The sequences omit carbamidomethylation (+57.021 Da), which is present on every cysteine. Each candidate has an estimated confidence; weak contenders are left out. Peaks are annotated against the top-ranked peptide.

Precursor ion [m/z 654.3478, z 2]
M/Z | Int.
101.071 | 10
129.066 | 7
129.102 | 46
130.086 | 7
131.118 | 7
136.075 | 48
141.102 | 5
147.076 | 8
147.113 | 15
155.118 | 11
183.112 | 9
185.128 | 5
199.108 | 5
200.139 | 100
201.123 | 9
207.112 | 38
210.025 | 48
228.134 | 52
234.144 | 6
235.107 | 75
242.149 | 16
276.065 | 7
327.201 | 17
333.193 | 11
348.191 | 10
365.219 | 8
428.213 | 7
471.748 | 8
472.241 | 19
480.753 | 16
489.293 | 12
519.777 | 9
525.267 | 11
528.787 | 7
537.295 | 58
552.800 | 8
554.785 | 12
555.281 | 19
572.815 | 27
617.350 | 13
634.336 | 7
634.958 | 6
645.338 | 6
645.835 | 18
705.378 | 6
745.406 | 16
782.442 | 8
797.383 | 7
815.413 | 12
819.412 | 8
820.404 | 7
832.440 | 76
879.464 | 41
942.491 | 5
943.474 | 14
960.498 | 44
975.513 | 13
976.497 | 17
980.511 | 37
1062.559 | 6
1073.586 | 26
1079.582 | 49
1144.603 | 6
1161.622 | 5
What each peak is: [(832.440, "y6"), (235.107, "b2"), (537.295, "y8 2+"), (136.075, "immonium Y"), (129.102, "y1-H2O"), (960.498, "y7"), (207.112, "a2"), (572.815, "y9 2+"), (1073.586, "y8"), (472.241, "y7-NH3 2+"), (645.835, "precursor-NH3 2+"), (480.753, "y7 2+"), (745.406, "y5"), (242.149, "internal LQ"), (147.113, "y1"), (943.474, "y7-NH3"), (617.350, "y4"), (815.413, "y6-NH3"), (489.293, "y3"), (333.193, "y2"), (101.071, "immonium Q"), (348.191, "b3"), (471.748, "y7-H2O 2+"), (130.086, "y1-NH3"), (528.787, "y8-NH3 2+"), (645.338, "precursor-H2O 2+"), (185.128, "internal AL"), (942.491, "y7-H2O")]
Best candidate: YALQSQQRWK - high, 99%
Chemical formula: C59H90N18O16; Monoisotopic mass: 1306.6782 Da; Mass error: +2.2 ppm; Matched intensity: 53%; Cleavages seen: 9 of 9; Organism: Homo sapiens; Order not shown by the fragments: none

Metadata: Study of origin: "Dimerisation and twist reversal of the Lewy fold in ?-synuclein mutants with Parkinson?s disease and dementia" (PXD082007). The biological source of the sample is Homo sapiens. Sample details: material: brain; extract: sarkosyl-insoluble fraction; clinical group: Parkinson's disease; method: label-free LC-MS/MS, Q Exactive Plus. For digestion, trypsin was used. The peptide ions were fragmented by HCD.